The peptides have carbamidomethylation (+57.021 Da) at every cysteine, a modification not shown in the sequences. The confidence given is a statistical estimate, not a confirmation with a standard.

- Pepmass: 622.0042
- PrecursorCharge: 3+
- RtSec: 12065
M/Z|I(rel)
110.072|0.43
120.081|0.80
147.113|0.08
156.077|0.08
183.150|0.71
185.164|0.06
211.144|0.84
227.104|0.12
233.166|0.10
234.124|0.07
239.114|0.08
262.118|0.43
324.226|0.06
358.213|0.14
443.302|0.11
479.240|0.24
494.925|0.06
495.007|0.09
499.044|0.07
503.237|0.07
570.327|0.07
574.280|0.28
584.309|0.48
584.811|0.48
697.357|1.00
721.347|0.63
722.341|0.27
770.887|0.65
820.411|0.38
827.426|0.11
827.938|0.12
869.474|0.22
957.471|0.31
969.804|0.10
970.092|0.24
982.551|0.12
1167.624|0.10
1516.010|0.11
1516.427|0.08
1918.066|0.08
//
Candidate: LPLFPEPLHVFAPRAC
Est. probability: 99%
Also possible: nothing close
PTMs: only the fixed ones; Elemental formula: C89H134N22O20S; Calculated monoisotopic mass: 1862.9865 Da; Error: +2.3 ppm; Bond coverage: 9 of 15; Protein match: DNA (cytosine-5)-methyltransferase 1 (DNMT1, P26358)
Assignments: y12²⁺ at 697.357 | b2 at 211.144 | imm. F at 120.081 | a2 at 183.150 | y13²⁺ at 770.887 | y6 at 721.347 | y10²⁺ isotope at 584.811 | y10²⁺ at 584.309 | imm. H at 110.072 | y7 at 820.411 | y8 at 957.471 | y5 at 574.280 | y8²⁺ at 479.240 | int(PLF) at 358.213 | int(PE) at 227.104 | y14²⁺ at 827.426 | y10 at 1167.624 | y4 at 503.237 | b3 at 324.226

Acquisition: The sample was taken from Homo sapiens. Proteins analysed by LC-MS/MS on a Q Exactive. Ions fragmented via HCD.